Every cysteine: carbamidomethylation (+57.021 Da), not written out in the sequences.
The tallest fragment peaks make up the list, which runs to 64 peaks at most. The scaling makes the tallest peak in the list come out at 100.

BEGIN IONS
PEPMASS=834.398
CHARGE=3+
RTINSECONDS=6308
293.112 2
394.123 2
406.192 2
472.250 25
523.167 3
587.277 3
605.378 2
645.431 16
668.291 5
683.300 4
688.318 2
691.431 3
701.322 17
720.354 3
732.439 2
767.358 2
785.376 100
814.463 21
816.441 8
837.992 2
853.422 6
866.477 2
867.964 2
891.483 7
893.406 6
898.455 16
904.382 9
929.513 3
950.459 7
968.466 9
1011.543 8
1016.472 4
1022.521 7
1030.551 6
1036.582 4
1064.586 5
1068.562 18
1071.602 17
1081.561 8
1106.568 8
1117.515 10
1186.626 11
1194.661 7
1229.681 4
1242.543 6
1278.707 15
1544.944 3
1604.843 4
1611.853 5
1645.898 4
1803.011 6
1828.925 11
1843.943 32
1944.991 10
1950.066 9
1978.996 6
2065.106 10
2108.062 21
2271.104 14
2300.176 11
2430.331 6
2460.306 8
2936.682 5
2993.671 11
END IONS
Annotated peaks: 472.250 y4, 587.277 y5 +D, 688.318 y6 +T, 785.376 y7 +P, 898.455 y8 +L, 1011.543 y9 +L, 1068.562 y10 +G, 1278.707 y12 +PL, 1978.996 y19, 2108.062 y20 +E, 2271.104 y21 +Y, 394.123 b3 +DDY, 523.167 b4 +E, 767.358 y7-H2O, 293.112 int. YE
Putative peptide: DDYEPGNLGFDPLGLLPTDPAER (99%)
Calculated monoisotopic mass: 2500.1758 Da
Explained intensity: 39%
Bond coverage: 11 of 22
Protein match: Chlorophyll a-b binding protein, chloroplastic (LOC112292747, A9SNV6)
Position in protein: 180-202
Protein's organism: Physcomitrium patens
Measured neutral mass: 2500.172 Da

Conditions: The sample analysed here came from Physcomitrium patens. Proteins were digested with trypsin. Tandem mass spectra were obtained on LTQ Orbitrap Velos.